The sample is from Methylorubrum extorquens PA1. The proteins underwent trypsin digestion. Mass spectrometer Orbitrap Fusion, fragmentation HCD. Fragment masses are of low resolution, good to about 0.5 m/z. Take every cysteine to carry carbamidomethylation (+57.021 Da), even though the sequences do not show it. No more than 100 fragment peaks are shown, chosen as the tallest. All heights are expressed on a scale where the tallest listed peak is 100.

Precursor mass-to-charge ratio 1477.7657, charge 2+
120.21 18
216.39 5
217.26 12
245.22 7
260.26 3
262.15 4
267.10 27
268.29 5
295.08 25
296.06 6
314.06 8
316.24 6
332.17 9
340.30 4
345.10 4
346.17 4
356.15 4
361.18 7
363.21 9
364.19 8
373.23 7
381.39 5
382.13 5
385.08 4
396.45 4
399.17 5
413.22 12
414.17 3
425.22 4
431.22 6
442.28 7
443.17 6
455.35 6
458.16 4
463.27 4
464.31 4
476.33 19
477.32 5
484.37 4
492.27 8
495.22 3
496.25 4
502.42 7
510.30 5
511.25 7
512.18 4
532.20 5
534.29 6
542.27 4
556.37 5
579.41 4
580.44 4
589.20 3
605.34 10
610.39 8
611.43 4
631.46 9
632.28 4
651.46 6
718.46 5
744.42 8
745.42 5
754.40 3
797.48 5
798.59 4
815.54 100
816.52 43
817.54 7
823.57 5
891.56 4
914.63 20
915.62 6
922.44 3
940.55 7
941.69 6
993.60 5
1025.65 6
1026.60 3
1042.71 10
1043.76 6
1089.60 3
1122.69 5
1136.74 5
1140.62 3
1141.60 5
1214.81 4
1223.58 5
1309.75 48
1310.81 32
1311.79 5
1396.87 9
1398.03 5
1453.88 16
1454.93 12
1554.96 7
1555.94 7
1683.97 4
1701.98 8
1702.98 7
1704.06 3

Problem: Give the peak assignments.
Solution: {"y2": 260.26, "y3": 361.18, "y4": 476.33, "y5": 605.34, "y6": 718.46, "y7": 815.54, "y8": 914.63, "y9": 1042.71, "y12": 1309.75, "y13": 1396.87, "y14": 1453.88, "y15": 1554.96, "y16": 1701.98, "b2": 295.08, "b4": 510.30, "b6": 754.40, "b8": 940.55, "b10": 1140.62, "y7-H2O": 797.48, "y9-NH3": 1025.65, "y16-H2O": 1683.97, "b4-H2O": 492.27, "b8-H2O": 922.44, "b9-H2O": 993.60, "b10-H2O": 1122.69, "a2": 267.10, "a5": 579.41, "y4+i": 477.32, "y7+i": 816.52, "y8+i": 915.62, "y9-NH3+i": 1026.60, "y9+i": 1043.76, "y12+i": 1310.81, "y13+i": 1398.03, "y14+i": 1454.93, "y15+i": 1555.94, "y16+i": 1702.98}

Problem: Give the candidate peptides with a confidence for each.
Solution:
1. FFSQPFSVAEIFTGSPGIQVPLEDTIK	99%

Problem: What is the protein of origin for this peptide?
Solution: ATP synthase subunit beta (atpD, A0A1S1P256), residues 422 to 448.

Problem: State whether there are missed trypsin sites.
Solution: Count: 0.

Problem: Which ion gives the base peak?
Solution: The ion at m/z 815.54 is y7, corresponding to the last 7 residues (PLEDTIK), charge 1+.